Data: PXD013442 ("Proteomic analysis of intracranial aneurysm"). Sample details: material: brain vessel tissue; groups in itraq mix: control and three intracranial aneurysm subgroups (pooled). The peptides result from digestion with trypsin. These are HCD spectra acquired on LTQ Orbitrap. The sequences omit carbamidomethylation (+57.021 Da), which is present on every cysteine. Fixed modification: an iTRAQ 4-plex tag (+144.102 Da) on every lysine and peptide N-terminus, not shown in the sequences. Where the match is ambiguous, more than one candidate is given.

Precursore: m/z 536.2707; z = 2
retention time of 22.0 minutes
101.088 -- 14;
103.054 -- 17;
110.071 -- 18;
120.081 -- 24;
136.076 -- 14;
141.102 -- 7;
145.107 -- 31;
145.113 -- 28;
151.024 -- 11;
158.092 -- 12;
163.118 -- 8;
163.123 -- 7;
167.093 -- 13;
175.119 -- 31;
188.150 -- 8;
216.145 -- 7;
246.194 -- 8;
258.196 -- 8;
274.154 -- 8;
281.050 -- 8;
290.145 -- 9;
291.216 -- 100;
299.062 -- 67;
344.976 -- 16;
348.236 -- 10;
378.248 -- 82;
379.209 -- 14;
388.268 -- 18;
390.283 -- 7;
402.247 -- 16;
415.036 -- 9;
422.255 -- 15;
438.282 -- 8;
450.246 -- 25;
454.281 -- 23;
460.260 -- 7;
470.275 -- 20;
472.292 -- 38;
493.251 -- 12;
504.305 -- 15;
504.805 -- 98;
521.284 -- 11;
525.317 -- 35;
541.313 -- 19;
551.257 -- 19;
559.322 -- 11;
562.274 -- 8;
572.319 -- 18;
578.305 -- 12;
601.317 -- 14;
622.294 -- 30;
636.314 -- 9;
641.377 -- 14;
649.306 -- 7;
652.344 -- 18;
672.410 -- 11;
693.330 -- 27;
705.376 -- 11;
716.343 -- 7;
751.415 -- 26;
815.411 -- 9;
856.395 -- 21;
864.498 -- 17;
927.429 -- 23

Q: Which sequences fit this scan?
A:
* AYAAGFGDR (0.99)

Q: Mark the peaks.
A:
m/z 175.12: y1
m/z 290.15: y2
m/z 551.26: y5
m/z 622.29: y6
m/z 693.33: y7
m/z 856.40: y8
m/z 216.15: b1
m/z 379.21: b2
m/z 450.25: b3
m/z 521.28: b4
m/z 578.31: b5
m/z 158.09: y1-17
m/z 188.15: a1
m/z 422.26: a3
m/z 120.08: F immonium
m/z 136.08: Y immonium

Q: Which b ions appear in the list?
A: b1, b2, b3, b4 and b5.

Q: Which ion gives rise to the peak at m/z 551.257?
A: m/z 551.257, ion y5, the last 5 residues (GFGDR), charge 1+.

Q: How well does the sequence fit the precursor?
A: The calculated m/z equals 536.2706; accordingly, the error equals +0.1 ppm.

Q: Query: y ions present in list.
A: y1, y2, y5, y6, y7 and y8.